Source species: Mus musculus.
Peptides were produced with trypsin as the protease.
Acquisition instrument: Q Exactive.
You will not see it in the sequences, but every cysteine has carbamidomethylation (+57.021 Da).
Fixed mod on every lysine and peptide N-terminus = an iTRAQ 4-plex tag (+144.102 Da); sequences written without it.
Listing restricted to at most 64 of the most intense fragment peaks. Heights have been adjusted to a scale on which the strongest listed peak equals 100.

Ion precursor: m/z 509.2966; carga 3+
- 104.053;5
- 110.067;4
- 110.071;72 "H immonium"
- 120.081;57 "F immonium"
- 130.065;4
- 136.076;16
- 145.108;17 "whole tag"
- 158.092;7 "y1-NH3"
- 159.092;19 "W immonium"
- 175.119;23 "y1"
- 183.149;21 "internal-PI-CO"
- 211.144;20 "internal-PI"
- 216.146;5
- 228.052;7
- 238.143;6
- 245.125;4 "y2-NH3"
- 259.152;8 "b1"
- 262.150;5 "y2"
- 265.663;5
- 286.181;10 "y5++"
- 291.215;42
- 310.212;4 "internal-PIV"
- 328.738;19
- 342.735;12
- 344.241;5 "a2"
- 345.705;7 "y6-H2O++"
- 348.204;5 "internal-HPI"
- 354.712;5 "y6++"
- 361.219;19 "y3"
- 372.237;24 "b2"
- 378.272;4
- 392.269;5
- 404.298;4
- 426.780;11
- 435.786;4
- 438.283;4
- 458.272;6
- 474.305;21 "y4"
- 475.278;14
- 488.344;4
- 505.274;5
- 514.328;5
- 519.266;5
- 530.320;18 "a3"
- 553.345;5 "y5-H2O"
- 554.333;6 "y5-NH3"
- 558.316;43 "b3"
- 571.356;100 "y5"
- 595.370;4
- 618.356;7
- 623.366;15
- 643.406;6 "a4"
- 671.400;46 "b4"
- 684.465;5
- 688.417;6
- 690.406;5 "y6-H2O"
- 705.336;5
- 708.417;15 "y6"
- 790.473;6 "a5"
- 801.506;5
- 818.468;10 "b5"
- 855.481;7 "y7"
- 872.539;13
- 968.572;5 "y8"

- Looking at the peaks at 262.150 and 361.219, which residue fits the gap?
  The gap equals 99.069 and corresponds to valine (V), which has a residue mass of 99.068.

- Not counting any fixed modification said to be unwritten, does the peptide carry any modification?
  The answer is no.

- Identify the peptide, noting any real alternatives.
  NLWLFHPIVSR
ID confidence: near certain, 99%

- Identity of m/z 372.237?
  You are looking at b2 at m/z 372.237, which corresponds to the first 2 residues (NL), charge 1+.

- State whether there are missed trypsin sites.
  Missed cleavages: none.

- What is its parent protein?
  N-fatty-acyl-amino acid synthase/hydrolase PM20D1 (Pm20d1, Q8C165), residues 313 to 323.